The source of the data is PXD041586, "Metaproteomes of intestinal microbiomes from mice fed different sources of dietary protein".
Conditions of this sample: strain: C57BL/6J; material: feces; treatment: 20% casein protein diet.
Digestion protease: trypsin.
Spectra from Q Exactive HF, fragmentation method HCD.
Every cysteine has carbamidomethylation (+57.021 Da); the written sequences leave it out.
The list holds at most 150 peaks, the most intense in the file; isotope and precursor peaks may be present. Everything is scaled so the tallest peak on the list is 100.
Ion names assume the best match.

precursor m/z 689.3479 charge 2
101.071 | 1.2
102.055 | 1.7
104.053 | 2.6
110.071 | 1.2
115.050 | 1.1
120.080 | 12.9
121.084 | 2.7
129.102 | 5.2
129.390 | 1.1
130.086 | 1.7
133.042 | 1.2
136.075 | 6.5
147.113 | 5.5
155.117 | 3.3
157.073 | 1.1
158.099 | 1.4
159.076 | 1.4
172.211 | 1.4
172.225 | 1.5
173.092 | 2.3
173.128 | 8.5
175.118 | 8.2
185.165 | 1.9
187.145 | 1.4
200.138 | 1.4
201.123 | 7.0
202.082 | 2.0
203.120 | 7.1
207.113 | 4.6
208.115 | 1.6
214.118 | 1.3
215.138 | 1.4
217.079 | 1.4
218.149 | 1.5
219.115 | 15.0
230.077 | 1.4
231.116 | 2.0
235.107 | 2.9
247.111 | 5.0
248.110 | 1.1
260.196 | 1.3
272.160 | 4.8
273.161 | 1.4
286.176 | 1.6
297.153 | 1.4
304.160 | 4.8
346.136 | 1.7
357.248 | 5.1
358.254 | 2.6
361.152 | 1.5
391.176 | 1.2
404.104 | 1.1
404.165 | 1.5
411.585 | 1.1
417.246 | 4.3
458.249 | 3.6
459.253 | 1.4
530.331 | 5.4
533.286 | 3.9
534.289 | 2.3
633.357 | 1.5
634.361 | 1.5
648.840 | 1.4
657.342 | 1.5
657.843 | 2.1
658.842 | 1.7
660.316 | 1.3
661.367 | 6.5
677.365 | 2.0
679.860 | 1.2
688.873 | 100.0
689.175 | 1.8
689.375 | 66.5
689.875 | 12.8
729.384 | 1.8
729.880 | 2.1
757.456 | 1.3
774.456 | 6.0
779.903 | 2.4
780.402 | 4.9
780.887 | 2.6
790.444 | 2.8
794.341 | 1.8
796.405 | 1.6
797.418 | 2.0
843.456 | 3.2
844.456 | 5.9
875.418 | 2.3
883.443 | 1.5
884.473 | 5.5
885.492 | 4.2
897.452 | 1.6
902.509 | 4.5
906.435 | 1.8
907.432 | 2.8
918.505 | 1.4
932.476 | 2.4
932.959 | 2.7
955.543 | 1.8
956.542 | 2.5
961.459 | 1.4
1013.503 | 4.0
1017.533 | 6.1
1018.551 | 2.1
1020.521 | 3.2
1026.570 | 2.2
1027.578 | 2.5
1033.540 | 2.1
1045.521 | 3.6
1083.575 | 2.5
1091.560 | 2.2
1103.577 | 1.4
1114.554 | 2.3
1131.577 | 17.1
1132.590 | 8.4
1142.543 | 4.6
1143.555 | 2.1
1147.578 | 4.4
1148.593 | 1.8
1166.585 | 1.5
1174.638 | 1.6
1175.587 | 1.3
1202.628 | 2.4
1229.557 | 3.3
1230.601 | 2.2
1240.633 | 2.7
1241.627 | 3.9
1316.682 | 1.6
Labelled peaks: 101.071 immonium Q, 102.055 immonium E, 104.053 immonium M, 175.118 y1, 219.115 a2, 247.111 b2, 297.153 b3-CH4SO, 304.160 y2, 361.152 b3, 417.246 y3, 530.331 y4, 657.342 prec-CH4SO^2, 657.843 prec-CH4SO^2 13C, 661.367 y5, 774.456 y6, 885.492 y7-NH3, 897.452 b8-CH4SO, 902.509 y7, 1017.533 y8, 1114.554 y9-NH3, 1131.577 y9, 1132.590 y9 13C
Ranked matches:
#1 M[+15.9949]VNDQLMLLER: 0.99
Formula: C57H100N16O19S2
Theoretical neutral mass: 1376.6792 Da
Share of listed intensity explained: 20%
Bonds covered: 9 of 10
From protein: Aminopeptidase NAALADL1 (Naaladl1, Q7M758)
Residues: 659-669
Observed mass: 1376.681 Da
Residues the ladder does not order: M1-V2